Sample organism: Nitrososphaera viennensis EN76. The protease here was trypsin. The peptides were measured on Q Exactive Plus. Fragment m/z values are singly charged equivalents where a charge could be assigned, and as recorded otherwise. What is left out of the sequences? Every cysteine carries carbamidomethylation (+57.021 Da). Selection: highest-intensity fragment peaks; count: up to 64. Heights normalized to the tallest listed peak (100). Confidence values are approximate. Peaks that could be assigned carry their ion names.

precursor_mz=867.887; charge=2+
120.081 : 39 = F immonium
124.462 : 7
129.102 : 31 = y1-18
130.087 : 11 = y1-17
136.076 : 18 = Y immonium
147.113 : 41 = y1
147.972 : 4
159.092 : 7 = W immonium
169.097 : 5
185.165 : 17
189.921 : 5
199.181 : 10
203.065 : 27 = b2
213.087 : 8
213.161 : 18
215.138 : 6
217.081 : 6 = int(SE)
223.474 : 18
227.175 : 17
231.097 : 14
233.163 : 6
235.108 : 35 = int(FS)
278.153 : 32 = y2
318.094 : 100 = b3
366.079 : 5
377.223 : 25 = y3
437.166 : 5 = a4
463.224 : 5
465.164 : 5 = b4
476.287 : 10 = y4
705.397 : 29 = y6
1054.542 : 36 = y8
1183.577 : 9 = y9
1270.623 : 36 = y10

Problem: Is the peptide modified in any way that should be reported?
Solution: The answer is no.

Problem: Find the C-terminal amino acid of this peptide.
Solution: Lysine (K).

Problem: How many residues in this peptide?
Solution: 14 amino acid residues.

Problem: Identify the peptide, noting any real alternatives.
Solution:
1. SDDFSEWYTQVVMK (0.99)

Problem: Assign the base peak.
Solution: The ion b3 gives the peak at m/z 318.094; it corresponds to the first 3 residues (SDD), charge 1+.

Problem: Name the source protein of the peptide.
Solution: Proline--tRNA ligase (proS, A0A060HMU1), residues 19 to 32.

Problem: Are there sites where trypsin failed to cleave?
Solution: None present.

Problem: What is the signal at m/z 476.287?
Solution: m/z 476.287 is identified as y4, representing the last 4 residues (VVMK), charge 1+.